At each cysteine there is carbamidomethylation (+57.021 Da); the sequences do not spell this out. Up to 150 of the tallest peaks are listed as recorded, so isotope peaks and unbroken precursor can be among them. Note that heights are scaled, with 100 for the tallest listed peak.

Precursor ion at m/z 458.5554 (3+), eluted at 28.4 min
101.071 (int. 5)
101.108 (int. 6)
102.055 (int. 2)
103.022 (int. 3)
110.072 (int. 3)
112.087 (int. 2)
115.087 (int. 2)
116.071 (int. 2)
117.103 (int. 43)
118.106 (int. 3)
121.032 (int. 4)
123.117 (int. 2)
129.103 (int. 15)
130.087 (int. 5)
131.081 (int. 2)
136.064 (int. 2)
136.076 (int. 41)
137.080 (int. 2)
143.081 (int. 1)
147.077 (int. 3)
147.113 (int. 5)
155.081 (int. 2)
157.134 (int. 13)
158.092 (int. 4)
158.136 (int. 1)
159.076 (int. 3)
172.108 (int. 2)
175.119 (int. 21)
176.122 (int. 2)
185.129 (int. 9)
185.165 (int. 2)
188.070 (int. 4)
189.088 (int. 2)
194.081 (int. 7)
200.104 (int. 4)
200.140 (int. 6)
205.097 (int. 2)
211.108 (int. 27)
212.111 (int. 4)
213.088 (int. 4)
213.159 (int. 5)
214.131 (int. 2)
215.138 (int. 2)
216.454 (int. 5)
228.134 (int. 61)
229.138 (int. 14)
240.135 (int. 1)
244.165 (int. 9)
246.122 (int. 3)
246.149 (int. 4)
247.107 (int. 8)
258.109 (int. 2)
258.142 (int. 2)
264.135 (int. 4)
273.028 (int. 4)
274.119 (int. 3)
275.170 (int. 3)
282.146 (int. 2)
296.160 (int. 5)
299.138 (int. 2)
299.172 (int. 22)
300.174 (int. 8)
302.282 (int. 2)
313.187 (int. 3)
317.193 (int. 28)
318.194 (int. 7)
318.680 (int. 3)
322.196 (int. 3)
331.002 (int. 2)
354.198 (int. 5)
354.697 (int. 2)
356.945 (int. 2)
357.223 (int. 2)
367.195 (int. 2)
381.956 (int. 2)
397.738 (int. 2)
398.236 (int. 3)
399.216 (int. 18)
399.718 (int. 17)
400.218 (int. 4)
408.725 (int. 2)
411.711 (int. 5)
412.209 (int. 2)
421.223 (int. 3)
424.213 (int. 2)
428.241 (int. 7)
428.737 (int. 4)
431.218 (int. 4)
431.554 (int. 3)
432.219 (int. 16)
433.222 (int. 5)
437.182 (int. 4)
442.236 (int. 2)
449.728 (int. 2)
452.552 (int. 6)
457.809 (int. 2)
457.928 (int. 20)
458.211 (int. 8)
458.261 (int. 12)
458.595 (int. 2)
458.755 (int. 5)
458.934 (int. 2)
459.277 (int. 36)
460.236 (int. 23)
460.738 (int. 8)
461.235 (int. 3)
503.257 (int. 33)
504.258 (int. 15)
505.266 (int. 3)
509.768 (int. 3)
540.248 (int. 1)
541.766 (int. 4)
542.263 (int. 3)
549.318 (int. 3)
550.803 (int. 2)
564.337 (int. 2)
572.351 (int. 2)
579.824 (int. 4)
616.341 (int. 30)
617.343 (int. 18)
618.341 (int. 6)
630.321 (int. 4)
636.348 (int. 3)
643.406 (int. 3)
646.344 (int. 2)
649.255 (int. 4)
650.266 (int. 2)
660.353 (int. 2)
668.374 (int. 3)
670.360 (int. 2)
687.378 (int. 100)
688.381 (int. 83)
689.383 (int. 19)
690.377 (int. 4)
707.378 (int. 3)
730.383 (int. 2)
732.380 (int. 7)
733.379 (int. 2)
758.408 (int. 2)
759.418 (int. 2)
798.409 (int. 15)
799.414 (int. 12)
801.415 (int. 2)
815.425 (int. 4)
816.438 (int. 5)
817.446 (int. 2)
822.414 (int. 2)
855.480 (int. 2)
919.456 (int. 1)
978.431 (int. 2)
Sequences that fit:
  QYYPDASKM(ox)VR, 99%
Matched intensity: 16%
Bonds covered: 8 of 10
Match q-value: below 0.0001
Measured neutral mass: 1372.644 Da
Order taken from the database: Q1-Y2, M9-V10
Fragment assignments: 101.07 = a1, 101.11 = immonium K, 112.09 = immonium R-NH3, 136.08 = immonium Y, 137.08 = immonium Y M+1, 158.09 = y1-NH3, 175.12 = y1, 176.12 = y1 M+1, 264.14 = a2, 274.12 = b2-H2O, 318.68 = y5++, 322.20 = y6-CH4SO++, 354.20 = y6++, 354.70 = y6++ M+1, 357.22 = y3-CH4SO, 411.71 = y7++, 412.21 = y7++ M+1, 421.22 = y3, 428.24 = y8-CH4SO++, 437.18 = b3-H2O, 452.55 = prec-H2O+++, 460.24 = y8++, 460.74 = y8++ M+1, 461.24 = y8++ M+2, 509.77 = y9-CH4SO++, 541.77 = y9++, 549.32 = y4, 572.35 = y5-CH4SO, 636.35 = y5, 822.41 = y7

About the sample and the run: Source species: Ectocarpus siliculosus. The sample: strain: Ec32; material: histones from isolated nuclei; extract: acid-extracted histones, SDS-PAGE gel band, protease digest. Protein digestion was performed with trypsin. The instrument in this experiment was Q Exactive HF-X; ions were fragmented by HCD.